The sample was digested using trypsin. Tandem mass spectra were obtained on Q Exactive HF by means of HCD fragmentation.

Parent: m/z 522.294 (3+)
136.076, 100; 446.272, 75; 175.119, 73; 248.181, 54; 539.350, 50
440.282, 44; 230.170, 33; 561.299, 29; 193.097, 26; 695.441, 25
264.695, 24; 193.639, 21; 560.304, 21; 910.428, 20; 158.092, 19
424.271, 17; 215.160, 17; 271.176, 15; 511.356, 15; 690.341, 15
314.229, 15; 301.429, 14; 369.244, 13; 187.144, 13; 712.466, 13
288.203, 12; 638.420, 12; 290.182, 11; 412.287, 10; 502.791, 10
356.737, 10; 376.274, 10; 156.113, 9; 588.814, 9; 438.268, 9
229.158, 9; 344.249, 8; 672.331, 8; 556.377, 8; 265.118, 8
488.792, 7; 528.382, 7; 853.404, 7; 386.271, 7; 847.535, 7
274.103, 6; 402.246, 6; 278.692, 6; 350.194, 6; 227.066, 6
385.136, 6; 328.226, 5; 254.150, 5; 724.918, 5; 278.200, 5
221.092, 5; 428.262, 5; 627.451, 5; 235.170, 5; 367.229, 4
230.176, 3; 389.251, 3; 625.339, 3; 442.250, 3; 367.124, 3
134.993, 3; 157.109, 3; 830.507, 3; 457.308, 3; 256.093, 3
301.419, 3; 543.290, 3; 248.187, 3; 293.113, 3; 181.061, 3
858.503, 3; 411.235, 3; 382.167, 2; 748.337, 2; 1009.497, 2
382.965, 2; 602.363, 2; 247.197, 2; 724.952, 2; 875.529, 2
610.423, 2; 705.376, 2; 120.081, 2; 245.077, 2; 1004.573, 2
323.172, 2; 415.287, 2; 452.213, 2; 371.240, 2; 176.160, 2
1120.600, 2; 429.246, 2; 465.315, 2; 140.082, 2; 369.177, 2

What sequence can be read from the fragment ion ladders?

The neutral mass calculated from the precursor m/z 522.294 and charge 3+ is 1563.860 Da.

The y series is read from the C-terminus and starts from water plus a proton (19.018):
y1 175.119: +156.101 = R
y2 288.203: +113.084 = L/I
y3 389.251: +101.048 = T
y4 446.272: +57.021 = G
y5 561.299: +115.027 = D
y6 690.341: +129.042 = E
y7 853.404: +163.063 = Y
y8 910.428: +57.024 = G
y9 1009.497: +99.069 = V
Mass difference, last y ion to MH+: 555.37 = a gap (residues unknown)

b ladder as read from the N-terminus, with a proton (1.007) as the base:
b1 386.271: +385.264 = R with the terminal +229.16
b2 457.308: +71.037 = A
b3 556.377: +99.069 = V
b 712.466: +156.089 = a gap, perhaps R, or G + V
b 875.529: +163.063 = Y
b 1004.573: +129.044 = E

Match = [TMT6plex]-RAVVGYEDGTIR, mass (calc.) = 1563.857 Da. Note that the steps do not separate L from I.

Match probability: 99%
Peak identities:
136.08  Y immonium
157.11  y(1)-H2O
158.09  y(1)-NH3
175.12  y(1)
193.10  int GY-CO
193.64  b(1)²⁺
221.09  int GY
227.07  int ED-H2O
229.16  b(2)²⁺
230.17  whole tag
245.08  int ED
256.09  int DGT-H2O
265.12  int YE-CO
271.18  y(2)-NH3
274.10  int DGT
278.69  b(3)²⁺
288.20  y(2)
293.11  int YE
328.23  b(4)²⁺
356.74  b(5)²⁺
371.24  y(3)-H2O
386.27  b(1)
389.25  y(3)
428.26  y(4)-H2O
429.25  y(4)-NH3
438.27  b(6)²⁺
440.28  b(2)-NH3
446.27  y(4)
457.31  b(2)
502.79  b(7)²⁺
528.38  a(3)
539.35  b(3)-NH3
543.29  y(5)-H2O
556.38  b(3)
560.30  b(8)²⁺
561.30  y(5)
588.81  b(9)²⁺
638.42  b(4)-NH3
672.33  y(6)-H2O
690.34  y(6)
695.44  b(5)-NH3
712.47  b(5)
847.54  a(6)
853.40  y(7)
858.50  b(6)-NH3
875.53  b(6)
910.43  y(8)
1004.57  b(7)
1009.50  y(9)